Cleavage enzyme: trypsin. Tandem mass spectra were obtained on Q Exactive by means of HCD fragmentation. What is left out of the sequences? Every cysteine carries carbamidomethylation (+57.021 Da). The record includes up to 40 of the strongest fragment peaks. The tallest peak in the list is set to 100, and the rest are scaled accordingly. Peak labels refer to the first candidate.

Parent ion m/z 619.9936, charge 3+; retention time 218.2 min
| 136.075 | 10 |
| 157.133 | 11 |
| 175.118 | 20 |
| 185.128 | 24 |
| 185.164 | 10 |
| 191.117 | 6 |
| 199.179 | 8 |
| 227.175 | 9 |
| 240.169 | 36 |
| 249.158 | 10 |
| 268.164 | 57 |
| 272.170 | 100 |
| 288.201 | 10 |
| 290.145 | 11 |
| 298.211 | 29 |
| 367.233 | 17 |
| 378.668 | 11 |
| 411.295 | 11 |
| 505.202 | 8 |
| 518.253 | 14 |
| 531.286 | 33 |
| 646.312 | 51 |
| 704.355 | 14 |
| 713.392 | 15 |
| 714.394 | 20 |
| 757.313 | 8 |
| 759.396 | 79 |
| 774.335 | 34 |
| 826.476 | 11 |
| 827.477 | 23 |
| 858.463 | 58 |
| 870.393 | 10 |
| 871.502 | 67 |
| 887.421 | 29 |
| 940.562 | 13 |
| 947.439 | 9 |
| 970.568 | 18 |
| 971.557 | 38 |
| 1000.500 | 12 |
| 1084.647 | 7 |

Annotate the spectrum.
759.396 -> y6 | 858.463 -> y7 | 646.312 -> y5 | 774.335 -> b8 | 531.286 -> y4 | 887.421 -> b9 | 175.118 -> y1 | 1000.500 -> b10 | 288.201 -> y2 | 870.393 -> b9-NH3 | 227.175 -> internal-LL | 757.313 -> b8-NH3 | 199.179 -> internal-LL-CO | 505.202 -> b5 | 191.117 -> a2

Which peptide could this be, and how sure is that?
1) FANGDPTALLVIDNELR | firm
Probable co-eluting peptide: LALLLNVIDPR, 2+, precursor 618.89. Ions: 185.128 -> b2 | 272.170 -> y2 | 298.211 -> b3 | 411.295 -> b4 | 713.392 -> y6 | 826.476 -> y7